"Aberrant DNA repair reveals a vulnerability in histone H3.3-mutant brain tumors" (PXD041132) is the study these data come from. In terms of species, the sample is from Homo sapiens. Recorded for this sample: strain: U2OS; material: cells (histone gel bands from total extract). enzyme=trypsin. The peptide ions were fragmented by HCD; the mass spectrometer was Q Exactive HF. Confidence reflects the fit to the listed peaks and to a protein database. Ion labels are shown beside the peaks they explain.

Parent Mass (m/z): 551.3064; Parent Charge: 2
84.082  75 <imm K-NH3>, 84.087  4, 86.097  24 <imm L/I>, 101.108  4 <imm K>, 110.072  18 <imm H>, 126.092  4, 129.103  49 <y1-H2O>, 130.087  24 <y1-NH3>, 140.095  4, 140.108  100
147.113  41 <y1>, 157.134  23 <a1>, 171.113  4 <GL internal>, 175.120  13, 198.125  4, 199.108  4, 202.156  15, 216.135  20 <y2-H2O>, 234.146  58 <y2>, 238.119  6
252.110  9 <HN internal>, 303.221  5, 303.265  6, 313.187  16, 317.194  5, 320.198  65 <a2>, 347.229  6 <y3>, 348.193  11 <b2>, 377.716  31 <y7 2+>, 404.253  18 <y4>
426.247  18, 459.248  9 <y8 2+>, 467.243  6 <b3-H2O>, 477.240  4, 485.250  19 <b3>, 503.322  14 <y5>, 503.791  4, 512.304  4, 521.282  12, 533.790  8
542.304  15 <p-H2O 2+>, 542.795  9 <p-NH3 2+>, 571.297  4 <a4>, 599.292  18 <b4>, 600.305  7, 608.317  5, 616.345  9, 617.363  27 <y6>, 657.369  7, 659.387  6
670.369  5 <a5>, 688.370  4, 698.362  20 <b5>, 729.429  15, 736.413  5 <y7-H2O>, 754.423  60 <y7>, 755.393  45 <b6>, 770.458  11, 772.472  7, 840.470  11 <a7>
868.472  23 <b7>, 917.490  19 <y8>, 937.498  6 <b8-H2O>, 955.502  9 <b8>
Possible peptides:
1) K[Propionyl]YHNVGLSK (0.80)
2) [Propionyl]-KYHNVGLSK (0.10)
From protein: Heterogeneous nuclear ribonucleoprotein D0 (HNRNPD, Q14103)